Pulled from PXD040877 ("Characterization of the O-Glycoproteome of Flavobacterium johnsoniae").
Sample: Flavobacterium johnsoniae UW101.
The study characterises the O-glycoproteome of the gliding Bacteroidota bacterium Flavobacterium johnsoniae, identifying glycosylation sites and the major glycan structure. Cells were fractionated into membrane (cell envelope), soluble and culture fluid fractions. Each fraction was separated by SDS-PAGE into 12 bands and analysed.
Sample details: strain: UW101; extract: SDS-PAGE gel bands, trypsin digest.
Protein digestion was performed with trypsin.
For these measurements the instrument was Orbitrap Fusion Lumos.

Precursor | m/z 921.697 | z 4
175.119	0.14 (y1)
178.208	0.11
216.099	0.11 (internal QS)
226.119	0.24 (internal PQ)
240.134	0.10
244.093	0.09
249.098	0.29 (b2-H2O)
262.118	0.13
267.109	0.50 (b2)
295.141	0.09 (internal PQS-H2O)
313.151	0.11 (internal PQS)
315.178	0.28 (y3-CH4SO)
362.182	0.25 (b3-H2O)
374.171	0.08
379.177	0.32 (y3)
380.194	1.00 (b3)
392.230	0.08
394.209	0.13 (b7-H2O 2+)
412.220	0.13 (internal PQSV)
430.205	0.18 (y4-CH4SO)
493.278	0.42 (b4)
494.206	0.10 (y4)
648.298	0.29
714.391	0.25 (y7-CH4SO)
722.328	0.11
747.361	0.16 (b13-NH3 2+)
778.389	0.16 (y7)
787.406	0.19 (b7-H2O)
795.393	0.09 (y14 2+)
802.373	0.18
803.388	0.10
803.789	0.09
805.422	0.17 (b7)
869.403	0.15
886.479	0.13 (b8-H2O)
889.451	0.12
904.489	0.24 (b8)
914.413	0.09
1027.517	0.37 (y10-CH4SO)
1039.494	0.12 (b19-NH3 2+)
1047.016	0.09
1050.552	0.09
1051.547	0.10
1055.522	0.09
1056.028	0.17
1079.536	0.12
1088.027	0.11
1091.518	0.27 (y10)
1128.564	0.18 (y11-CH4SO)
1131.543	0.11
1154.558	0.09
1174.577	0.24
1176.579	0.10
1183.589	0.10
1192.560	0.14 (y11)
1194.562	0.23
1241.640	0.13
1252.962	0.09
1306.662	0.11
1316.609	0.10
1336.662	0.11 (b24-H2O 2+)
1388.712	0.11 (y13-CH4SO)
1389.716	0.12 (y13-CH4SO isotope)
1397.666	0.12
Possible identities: {"EHIIPQSVFDEKSPMVADAHFITPTDGKVN[Deamidated]GM[Oxidation]R": 0.90}
PTMs: deamidation on N30 and oxidation on M32; Monoisotopic mass: 3682.7760 Da; Backbone bonds with an ion: 12 of 32; Organism: Flavobacterium johnsoniae; Neutral mass: 3682.759 Da; Residues the ladder does not order: E1-H2, P5-S7, F9-A19, H20-I22, P24-D26, G27-V29, G31-M32